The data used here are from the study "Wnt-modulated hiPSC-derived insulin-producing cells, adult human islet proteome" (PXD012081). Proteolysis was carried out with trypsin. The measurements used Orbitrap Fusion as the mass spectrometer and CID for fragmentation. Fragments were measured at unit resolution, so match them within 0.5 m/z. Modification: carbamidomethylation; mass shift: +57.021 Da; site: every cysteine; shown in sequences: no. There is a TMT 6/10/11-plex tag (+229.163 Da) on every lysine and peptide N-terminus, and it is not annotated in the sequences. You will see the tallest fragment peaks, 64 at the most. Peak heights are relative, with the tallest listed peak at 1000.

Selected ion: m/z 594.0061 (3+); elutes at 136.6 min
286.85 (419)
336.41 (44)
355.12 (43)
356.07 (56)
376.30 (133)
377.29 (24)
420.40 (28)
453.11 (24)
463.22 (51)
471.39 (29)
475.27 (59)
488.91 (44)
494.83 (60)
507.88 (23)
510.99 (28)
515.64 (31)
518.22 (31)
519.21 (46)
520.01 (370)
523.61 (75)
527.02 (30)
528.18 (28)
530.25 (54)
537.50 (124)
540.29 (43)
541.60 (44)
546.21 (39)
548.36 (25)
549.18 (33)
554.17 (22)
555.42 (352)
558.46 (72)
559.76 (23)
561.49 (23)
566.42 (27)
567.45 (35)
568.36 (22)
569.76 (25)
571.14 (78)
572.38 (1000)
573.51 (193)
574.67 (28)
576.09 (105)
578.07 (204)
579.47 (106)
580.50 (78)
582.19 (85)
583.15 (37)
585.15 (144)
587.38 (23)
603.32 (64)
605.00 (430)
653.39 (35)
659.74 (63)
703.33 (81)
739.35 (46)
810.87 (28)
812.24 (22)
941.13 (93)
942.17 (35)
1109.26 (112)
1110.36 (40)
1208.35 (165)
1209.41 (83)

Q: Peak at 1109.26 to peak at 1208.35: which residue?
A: It works out to 99.09, which fits valine (V) (residue mass 99.07).

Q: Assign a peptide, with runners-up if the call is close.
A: QSFFSDPAVPVK (99%)

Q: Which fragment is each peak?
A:
* 286.85 = y(3)++
* 376.30 = y(1)+
* 377.29 = y(1)+ 13C
* 475.27 = y(2)+
* 520.01 = b(7)++
* 554.17 = y(3)-H2O+
* 555.42 = b(8)++
* 572.38 = y(3)+
* 573.51 = y(3)+ 13C
* 605.00 = b(9)++
* 739.35 = b(4)+
* 941.13 = b(6)+
* 942.17 = b(6)+ 13C
* 1109.26 = b(8)+
* 1110.36 = b(8)+ 13C
* 1208.35 = b(9)+
* 1209.41 = b(9)+ 13C

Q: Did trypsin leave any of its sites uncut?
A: It has none.

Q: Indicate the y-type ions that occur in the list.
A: y1, y2 and y3.